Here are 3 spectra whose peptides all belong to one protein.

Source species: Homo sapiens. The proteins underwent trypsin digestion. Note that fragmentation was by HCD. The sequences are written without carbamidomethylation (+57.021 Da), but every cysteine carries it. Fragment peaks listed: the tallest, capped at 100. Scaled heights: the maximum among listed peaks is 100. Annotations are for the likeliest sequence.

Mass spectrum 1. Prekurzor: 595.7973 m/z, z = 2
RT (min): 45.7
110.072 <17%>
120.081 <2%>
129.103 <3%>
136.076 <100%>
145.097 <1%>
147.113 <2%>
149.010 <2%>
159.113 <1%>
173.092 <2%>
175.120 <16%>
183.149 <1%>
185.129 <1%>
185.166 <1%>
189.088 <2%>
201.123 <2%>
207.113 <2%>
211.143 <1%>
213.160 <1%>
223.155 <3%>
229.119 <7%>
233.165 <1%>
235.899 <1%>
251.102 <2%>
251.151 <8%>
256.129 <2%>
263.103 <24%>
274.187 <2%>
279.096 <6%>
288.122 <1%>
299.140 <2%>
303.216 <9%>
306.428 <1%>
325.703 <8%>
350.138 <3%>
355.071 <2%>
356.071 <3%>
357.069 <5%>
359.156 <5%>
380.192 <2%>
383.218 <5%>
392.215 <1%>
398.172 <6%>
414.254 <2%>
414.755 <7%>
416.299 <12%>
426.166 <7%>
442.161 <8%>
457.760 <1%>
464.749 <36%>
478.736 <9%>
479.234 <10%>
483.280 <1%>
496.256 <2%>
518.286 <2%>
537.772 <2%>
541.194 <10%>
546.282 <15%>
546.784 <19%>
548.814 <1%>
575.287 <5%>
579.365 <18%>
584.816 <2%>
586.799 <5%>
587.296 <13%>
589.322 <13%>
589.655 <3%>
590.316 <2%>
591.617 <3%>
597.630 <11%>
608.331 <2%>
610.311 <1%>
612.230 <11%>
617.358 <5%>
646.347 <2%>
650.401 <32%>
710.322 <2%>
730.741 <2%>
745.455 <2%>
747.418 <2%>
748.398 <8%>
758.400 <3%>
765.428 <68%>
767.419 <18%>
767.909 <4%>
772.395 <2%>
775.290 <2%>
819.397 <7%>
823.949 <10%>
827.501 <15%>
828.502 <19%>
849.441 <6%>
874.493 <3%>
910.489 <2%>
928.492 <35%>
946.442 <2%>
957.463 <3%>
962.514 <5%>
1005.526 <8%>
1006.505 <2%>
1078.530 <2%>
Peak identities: [(175.120, "y1"), (303.216, "y2"), (416.299, "y3"), (579.365, "y4"), (650.401, "y5"), (325.703, "y5^2"), (765.428, "y6"), (383.218, "y6^2"), (928.492, "y7"), (464.749, "y7^2"), (546.282, "y8^2"), (263.103, "b2"), (426.166, "b3"), (541.194, "b4"), (612.230, "b5"), (775.290, "b6"), (747.418, "y6-H2O"), (748.398, "y6-NH3"), (910.489, "y7-H2O"), (537.772, "y8-NH3^2"), (398.172, "a3"), (586.799, "precursor-H2O^2"), (251.102, "internal YD-CO"), (279.096, "internal YD"), (350.138, "internal YDA"), (442.161, "internal YYD"), (136.076, "immonium Y"), (546.784, "y8^2 iso1")]
Sequences that fit:
#1 (ac)-GYYDAYLKR, 0.99

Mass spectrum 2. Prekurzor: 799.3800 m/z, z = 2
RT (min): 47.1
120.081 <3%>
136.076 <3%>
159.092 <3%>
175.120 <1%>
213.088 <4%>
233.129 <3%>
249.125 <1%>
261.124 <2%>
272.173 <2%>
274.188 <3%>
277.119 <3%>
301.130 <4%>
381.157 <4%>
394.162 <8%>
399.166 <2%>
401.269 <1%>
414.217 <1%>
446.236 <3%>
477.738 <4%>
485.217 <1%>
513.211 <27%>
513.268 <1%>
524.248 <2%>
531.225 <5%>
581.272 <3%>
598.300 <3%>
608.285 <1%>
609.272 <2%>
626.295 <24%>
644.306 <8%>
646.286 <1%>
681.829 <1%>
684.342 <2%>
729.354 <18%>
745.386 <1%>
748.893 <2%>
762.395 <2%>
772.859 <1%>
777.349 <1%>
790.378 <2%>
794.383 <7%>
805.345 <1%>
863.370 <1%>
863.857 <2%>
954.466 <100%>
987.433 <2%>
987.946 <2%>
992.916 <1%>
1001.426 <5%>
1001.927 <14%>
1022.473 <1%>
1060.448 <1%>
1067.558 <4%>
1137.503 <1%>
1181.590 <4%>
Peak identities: [(175.120, "y1"), (274.188, "y2"), (446.236, "y4"), (729.354, "y7"), (954.466, "y9"), (477.738, "y9^2"), (1067.558, "y10"), (1181.590, "y11"), (684.342, "y12^2"), (531.225, "b4"), (644.306, "b5"), (213.088, "b2-H2O"), (399.166, "b3-H2O"), (513.211, "b4-H2O"), (626.295, "b5-H2O"), (790.378, "precursor-H2O^2"), (301.130, "internal WN"), (414.217, "internal WNI"), (159.092, "immonium W")]
Sequences that fit:
#1 (ac)-TSWNIPQPGEGDVR, 0.90

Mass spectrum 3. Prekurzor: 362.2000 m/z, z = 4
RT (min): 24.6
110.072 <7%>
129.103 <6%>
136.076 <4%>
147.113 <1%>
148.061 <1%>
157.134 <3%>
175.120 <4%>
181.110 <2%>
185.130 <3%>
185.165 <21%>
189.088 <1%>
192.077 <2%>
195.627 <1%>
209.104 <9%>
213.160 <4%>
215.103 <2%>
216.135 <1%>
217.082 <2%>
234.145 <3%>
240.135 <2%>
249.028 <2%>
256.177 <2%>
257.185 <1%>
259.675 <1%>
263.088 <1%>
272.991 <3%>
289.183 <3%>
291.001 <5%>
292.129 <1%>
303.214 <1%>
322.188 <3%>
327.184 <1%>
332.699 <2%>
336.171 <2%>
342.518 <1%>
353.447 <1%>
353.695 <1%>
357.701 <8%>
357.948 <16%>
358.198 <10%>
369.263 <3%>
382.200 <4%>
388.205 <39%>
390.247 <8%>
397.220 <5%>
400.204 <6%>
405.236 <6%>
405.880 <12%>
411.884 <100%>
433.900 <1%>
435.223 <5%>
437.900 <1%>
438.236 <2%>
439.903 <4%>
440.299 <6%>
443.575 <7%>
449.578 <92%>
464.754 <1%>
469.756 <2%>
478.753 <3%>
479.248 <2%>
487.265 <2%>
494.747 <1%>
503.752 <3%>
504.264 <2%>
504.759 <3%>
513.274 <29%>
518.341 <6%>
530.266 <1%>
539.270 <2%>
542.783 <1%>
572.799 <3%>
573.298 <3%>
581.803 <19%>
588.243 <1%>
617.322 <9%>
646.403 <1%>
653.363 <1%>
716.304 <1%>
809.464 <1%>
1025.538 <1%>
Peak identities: [(175.120, "y1"), (303.214, "y2"), (390.247, "y3"), (195.627, "y3^2"), (518.341, "y4"), (259.675, "y4^2"), (646.403, "y5"), (809.464, "y6"), (405.236, "y6^2"), (469.756, "y7^2"), (1025.538, "y8"), (513.274, "y8^2"), (342.518, "y8^3"), (581.803, "y9^2"), (388.205, "y9^3"), (617.322, "y10^2"), (411.884, "y10^3"), (449.578, "y11^3"), (213.160, "b2"), (504.264, "y8-H2O^2"), (504.759, "y8-NH3^2"), (572.799, "y9-H2O^2"), (185.165, "a2"), (357.701, "precursor-H2O^4"), (357.948, "precursor-NH3^4"), (157.134, "internal IA-CO"), (181.110, "internal AH-CO"), (185.130, "internal IA"), (189.088, "internal SE-CO"), (209.104, "internal AH"), (216.135, "internal KS"), (217.082, "internal SE"), (292.129, "internal YQ"), (322.188, "internal IAH"), (110.072, "immonium H"), (136.076, "immonium Y"), (358.198, "precursor-NH3^4 iso1"), (573.298, "y9-H2O^2 iso1")]
Sequences that fit:
#1 VIAHSEYQKSKR, 0.90

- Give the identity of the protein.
  5-formyltetrahydrofolate cyclo-ligase (MTHFS, P49914).

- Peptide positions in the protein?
  VIAHSEYQKSKR (40-51), TSWNIPQPGEGDVR (107-120), GYYDAYLKR (151-159).

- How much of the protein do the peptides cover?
  Of the 203 residues in the protein, the peptides cover 35, or 17%.